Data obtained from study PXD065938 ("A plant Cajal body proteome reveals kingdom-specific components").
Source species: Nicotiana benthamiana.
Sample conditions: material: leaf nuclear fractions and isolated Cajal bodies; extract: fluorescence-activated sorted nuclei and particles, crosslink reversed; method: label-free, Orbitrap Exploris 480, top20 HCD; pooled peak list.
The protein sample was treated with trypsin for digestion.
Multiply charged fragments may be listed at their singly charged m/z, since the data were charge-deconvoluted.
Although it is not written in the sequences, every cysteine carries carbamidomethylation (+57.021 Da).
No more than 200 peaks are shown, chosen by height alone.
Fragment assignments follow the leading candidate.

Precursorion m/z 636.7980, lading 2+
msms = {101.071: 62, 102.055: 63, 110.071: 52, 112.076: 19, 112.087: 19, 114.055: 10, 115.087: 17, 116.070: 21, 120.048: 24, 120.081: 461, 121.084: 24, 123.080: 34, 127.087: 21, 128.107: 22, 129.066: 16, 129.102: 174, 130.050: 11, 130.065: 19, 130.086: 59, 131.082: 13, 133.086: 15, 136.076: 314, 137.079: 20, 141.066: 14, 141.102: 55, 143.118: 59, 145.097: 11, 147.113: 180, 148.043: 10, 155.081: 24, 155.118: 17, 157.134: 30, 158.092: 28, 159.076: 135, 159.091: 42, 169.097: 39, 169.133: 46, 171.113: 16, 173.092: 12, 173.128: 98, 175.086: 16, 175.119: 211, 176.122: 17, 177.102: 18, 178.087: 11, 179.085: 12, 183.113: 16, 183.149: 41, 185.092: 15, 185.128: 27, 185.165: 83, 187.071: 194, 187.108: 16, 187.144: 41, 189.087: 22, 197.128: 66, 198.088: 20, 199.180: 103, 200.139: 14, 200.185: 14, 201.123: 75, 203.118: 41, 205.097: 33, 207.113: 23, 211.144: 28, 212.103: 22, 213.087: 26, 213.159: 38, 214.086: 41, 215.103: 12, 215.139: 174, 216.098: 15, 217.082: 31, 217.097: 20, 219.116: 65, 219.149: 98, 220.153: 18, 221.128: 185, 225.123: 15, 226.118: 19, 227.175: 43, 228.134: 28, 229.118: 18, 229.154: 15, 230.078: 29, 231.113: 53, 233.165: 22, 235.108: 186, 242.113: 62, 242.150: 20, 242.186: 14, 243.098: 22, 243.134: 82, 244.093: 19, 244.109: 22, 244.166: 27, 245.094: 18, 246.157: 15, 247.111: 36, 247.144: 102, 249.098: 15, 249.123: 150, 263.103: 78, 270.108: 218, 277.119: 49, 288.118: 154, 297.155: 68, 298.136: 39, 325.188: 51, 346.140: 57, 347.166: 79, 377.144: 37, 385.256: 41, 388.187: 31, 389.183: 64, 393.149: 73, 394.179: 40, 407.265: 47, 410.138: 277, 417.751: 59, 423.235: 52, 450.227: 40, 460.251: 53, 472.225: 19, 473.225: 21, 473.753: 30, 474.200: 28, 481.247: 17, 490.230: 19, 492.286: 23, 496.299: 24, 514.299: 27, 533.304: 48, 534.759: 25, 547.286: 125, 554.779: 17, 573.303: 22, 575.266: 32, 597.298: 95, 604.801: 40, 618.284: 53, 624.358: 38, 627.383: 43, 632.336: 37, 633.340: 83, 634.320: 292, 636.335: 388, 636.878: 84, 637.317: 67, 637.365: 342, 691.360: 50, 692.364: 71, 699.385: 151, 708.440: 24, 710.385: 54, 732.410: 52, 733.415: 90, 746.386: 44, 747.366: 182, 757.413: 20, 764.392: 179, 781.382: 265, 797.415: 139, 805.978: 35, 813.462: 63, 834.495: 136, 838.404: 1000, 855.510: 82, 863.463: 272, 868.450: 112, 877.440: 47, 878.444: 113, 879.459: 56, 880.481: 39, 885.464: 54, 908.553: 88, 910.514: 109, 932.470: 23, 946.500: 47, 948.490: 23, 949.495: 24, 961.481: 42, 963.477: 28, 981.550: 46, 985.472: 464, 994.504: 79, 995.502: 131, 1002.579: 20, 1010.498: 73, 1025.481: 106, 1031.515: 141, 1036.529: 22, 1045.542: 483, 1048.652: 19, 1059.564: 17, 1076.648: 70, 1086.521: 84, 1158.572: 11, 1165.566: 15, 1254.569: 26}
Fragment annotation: 112.09 imm R-NH3; 120.08 imm F; 121.08 imm F iso1; 158.09 y1-NH3; 159.08 a2; 175.12 y1; 176.12 y1 iso1; 187.07 b2; 270.11 b3-H2O; 288.12 b3; 347.17 y3; 460.25 y4; 474.20 b5-H2O; 534.76 y10-H2O++; 547.29 y5; 634.32 y6; 781.38 y7; 838.40 y8; 985.47 y9; 1086.52 y10
Peptide call: DATFGFSSLGDR - 0.99
PTMs: none; Matched intensity: 27%; Bonds covered: 9 of 11